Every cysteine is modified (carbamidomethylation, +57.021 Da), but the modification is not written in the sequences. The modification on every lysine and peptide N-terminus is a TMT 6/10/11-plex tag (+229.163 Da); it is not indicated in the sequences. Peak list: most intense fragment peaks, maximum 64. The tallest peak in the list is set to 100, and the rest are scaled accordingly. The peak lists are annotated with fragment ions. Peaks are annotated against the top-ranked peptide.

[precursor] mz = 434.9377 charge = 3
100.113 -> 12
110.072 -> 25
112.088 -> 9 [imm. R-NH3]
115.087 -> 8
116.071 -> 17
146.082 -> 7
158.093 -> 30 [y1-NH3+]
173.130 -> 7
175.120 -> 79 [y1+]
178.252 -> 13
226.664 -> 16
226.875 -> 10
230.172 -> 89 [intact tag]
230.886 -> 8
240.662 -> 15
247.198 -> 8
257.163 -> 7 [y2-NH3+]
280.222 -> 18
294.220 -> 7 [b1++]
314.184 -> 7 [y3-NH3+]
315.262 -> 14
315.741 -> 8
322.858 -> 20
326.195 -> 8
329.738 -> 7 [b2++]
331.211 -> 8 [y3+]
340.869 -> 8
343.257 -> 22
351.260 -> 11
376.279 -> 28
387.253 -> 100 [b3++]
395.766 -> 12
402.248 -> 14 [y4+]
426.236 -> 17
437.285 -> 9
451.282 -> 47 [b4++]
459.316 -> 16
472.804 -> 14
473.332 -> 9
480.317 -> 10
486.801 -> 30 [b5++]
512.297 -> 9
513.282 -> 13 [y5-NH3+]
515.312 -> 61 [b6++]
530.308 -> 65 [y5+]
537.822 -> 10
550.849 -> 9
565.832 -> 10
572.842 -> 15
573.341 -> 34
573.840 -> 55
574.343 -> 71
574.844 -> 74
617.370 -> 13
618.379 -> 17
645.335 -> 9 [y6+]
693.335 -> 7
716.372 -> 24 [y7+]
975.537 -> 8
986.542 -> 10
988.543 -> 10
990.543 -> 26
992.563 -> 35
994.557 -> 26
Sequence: KADQAGVR
Certainty: 99%
Calculated monoisotopic mass: 1301.7821 Da | Precursor mass error: +7.0 ppm | Share of listed intensity explained: 43% | Bonds covered: 7 of 7 | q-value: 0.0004 | Protein's organism: Desulfitobacterium hafniense

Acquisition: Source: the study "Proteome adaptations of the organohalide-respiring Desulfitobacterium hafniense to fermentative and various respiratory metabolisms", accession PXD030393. The specimen is from Desulfitobacterium hafniense DCB-2. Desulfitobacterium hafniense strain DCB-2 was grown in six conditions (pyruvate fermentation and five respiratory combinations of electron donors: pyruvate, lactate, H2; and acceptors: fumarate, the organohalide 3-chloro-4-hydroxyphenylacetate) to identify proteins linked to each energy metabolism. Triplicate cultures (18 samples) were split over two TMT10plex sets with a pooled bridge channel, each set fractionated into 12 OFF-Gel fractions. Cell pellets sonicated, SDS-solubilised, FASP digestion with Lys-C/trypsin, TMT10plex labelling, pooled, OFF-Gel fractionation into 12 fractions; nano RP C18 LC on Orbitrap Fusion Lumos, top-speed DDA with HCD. Conditions of this sample: strain: DCB-2; material: cells; extract: OFF-Gel peptide fraction; fraction: 12. Digested with trypsin. Spectra from Orbitrap Fusion Lumos, fragmentation method HCD.